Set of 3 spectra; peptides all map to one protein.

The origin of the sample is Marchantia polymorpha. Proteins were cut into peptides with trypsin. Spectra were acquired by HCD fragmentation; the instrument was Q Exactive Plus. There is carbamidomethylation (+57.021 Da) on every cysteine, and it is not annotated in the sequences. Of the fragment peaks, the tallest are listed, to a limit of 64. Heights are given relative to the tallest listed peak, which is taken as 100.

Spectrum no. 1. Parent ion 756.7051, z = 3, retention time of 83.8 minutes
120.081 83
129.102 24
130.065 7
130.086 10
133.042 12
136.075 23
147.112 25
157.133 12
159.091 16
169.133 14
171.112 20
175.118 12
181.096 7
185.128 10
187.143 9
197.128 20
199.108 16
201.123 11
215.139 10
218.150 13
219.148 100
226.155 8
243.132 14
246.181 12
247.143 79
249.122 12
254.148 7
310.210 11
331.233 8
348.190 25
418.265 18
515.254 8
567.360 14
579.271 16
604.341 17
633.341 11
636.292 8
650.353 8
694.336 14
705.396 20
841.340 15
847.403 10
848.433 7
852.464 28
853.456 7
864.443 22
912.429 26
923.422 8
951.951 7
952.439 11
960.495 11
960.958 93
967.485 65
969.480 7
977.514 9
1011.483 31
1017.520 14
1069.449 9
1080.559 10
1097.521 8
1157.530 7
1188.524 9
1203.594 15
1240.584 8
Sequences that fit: {"VFTPPKDENCIDFTWSLAK": 0.99}
Peaks accounted for: 147.11 -> y1 | 218.15 -> y2 | 331.23 -> y3 | 418.27 -> y4 | 604.34 -> y5 | 705.40 -> y6 | 852.46 -> y7 | 967.49 -> y8 | 1080.56 -> y9 | 1240.58 -> y10 | 912.43 -> y15(2+) | 960.96 -> y16(2+) | 1011.48 -> y17(2+) | 247.14 -> b2 | 348.19 -> b3 | 1188.52 -> b10 | 129.10 -> y1-18 | 130.09 -> y1-17 | 201.12 -> y2-17 | 951.95 -> y16-18(2+) | 952.44 -> y16-17(2+) | 219.15 -> a2 | 157.13 -> int LA-28 | 171.11 -> int TP-28 | 181.10 -> int TP-18 | 185.13 -> int LA | 199.11 -> int TP | 226.16 -> int PK | 249.12 -> int FT | 120.08 -> immonium F | 133.04 -> immonium C(cam) | 159.09 -> immonium W

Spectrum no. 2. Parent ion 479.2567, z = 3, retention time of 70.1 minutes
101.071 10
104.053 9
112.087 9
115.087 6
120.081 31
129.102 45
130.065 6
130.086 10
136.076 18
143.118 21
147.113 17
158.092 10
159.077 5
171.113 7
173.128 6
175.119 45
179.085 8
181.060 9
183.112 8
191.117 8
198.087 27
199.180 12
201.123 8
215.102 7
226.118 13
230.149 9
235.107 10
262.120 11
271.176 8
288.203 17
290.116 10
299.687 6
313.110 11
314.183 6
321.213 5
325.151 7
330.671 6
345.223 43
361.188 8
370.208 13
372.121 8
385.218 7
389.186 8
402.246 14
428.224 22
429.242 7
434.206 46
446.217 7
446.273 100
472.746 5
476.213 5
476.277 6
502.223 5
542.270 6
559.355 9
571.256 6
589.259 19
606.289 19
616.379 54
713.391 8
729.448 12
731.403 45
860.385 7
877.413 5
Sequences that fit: {"TKDFNVDGLTGLR": 0.95}
Peaks accounted for: 175.12 -> y1 | 288.20 -> y2 | 345.22 -> y3 | 446.27 -> y4 | 559.36 -> y5 | 616.38 -> y6 | 731.40 -> y7 | 230.15 -> b2 | 606.29 -> b5 | 877.41 -> b8 | 158.09 -> y1-17 | 271.18 -> y2-17 | 429.24 -> y4-17 | 299.69 -> y6-18(2+) | 713.39 -> y7-18 | 589.26 -> b5-17 | 860.39 -> b8-17 | 143.12 -> int GL-28 | 159.08 -> int TG | 171.11 -> int GL | 215.10 -> int VD | 262.12 -> int FN | 361.19 -> int FNV | 476.21 -> int DFNV | 112.09 -> immonium R-17 | 120.08 -> immonium F

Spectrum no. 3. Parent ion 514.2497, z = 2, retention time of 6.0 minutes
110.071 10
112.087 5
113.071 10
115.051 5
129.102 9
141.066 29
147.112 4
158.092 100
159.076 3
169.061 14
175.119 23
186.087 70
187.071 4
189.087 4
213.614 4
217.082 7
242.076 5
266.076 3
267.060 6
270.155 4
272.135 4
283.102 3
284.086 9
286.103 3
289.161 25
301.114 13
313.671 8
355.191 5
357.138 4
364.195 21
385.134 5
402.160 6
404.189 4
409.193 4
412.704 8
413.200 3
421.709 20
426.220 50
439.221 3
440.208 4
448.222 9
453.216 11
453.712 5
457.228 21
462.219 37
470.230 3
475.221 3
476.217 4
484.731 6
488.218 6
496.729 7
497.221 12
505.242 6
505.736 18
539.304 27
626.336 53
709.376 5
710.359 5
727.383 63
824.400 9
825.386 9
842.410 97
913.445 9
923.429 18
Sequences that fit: {"NADTSLHNR": 0.99}
Peaks accounted for: 175.12 -> y1 | 289.16 -> y2 | 426.22 -> y3 | 539.30 -> y4 | 270.16 -> y4(2+) | 626.34 -> y5 | 313.67 -> y5(2+) | 727.38 -> y6 | 364.20 -> y6(2+) | 842.41 -> y7 | 421.71 -> y7(2+) | 913.45 -> y8 | 457.23 -> y8(2+) | 186.09 -> b2 | 301.11 -> b3 | 402.16 -> b4 | 272.14 -> y2-17 | 409.19 -> y3-17 | 709.38 -> y6-18 | 710.36 -> y6-17 | 355.19 -> y6-18(2+) | 824.40 -> y7-18 | 825.39 -> y7-17 | 412.70 -> y7-18(2+) | 413.20 -> y7-17(2+) | 448.22 -> y8-18(2+) | 169.06 -> b2-17 | 283.10 -> b3-18 | 284.09 -> b3-17 | 385.13 -> b4-17 | 158.09 -> a2 | 505.24 -> precursor-18(2+) | 505.74 -> precursor-17(2+) | 159.08 -> int AD-28 | 187.07 -> int AD | 189.09 -> int TS | 217.08 -> int DT | 110.07 -> immonium H | 112.09 -> immonium R-17

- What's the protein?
  Lipoxygenase (AXG93_4776s1140, A0A176VTJ9).

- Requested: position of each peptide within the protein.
  TKDFNVDGLTGLR (345-357), VFTPPKDENCIDFTWSLAK (579-597), NADTSLHNR (916-924).

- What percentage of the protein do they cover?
  4% (41 of 955 residues).